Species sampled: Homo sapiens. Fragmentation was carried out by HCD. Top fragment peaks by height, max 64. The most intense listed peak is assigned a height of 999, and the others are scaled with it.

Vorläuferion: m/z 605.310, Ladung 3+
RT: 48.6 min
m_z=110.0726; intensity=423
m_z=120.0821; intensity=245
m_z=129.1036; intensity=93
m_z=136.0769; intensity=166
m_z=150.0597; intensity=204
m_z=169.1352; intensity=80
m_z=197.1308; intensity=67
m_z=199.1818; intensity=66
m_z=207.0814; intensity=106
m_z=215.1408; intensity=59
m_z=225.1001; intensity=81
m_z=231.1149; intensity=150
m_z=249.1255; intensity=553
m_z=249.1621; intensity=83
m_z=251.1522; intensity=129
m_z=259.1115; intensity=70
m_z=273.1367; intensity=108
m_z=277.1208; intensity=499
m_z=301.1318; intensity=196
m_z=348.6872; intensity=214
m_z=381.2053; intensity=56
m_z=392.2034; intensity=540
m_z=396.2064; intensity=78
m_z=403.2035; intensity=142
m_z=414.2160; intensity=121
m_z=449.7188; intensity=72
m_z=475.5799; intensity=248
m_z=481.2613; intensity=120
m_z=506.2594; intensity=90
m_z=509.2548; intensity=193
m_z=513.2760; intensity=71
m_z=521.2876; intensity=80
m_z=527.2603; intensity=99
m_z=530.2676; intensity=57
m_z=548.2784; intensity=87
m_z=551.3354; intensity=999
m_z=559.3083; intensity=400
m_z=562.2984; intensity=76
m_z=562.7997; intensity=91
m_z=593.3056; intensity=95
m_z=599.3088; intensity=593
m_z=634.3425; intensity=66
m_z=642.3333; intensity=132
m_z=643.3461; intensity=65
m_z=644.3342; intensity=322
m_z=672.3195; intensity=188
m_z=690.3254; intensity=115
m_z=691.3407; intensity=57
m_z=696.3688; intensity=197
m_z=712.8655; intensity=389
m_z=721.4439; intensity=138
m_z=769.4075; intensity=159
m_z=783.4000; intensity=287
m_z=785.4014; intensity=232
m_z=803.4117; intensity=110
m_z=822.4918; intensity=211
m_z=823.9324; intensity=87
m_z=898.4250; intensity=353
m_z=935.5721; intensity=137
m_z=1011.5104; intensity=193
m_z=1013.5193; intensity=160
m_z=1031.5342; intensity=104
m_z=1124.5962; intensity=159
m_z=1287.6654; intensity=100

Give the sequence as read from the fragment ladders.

The precursor ion at m/z 605.310 carries charge 3+, so its neutral mass is 1812.908 Da.

Starting from water plus a proton (19.018), the y series reads from the C-terminus:
y1 150.0597: +131.0419 = M
y2 207.0814: +57.0217 = G
y4 403.2035: +196.1221 = possibly P + V
y5 559.3083: +156.1048 = R
y6 696.3688: +137.0605 = H
y7 783.4000: +87.0312 = S
y8 898.4250: +115.0250 = D
y9 1011.5104: +113.0854 = L/I
y10 1124.5962: +113.0858 = L/I
y11 1287.6654: +163.0692 = Y
Mass difference, last y ion to MH+: 526.25 = a stretch that the mass alone does not identify

The b ladder begins at 1.007 (a proton) and is read from the N-terminus:
b2 277.1208: +276.1135 = possibly E + F
b4 527.2603: +250.1395 = possibly H + L/I
b5 690.3254: +163.0651 = Y
b6 803.4117: +113.0863 = L/I
b8 1031.5342: +228.1225 = possibly D + L/I, or E + V

What the steps support is [276.1135][250.1395]YLLDSHR[196.1221]GM; they leave the rest open. Leu and Ile weigh the same, so both are written L.

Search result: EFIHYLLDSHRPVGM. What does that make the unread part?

276.1135 = EF (calculated 276.111)
250.1395 = IH (calculated 250.143)
196.1221 = PV (calculated 196.121)
The peptide's calculated mass is 1812.898 Da.

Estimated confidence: 0.99
Assignments: {"150.0597": "y(1)+", "207.0814": "y(2)+", "403.2035": "y(4)+", "559.3083": "y(5)+", "696.3688": "y(6)+", "348.6872": "y(6)++", "783.4000": "y(7)+", "392.2034": "y(7)++", "898.4250": "y(8)+", "449.7188": "y(8)++", "1011.5104": "y(9)+", "506.2594": "y(9)++", "1124.5962": "y(10)+", "562.7997": "y(10)++", "1287.6654": "y(11)+", "644.3342": "y(11)++", "712.8655": "y(12)++", "475.5799": "y(12)+++", "769.4075": "y(13)++", "513.2760": "y(13)+++", "562.2984": "y(14)+++", "277.1208": "b(2)+", "527.2603": "b(4)+", "690.3254": "b(5)+", "803.4117": "b(6)+", "1031.5342": "b(8)+", "259.1115": "b(2)-H2O+", "509.2548": "b(4)-H2O+", "672.3195": "b(5)-H2O+", "785.4014": "b(6)-H2O+", "1013.5193": "b(8)-H2O+", "823.9324": "b(14)-H2O++", "249.1255": "a(2)+", "599.3088": "precursor-H2O+++", "169.1352": "internal PV-CO", "197.1308": "internal PV", "225.1001": "internal SH", "251.1522": "internal IH", "273.1367": "internal HY-CO", "301.1318": "internal HY", "381.2053": "internal SHR", "414.2160": "internal IHY", "110.0726": "immonium H", "120.0821": "immonium F", "136.0769": "immonium Y"}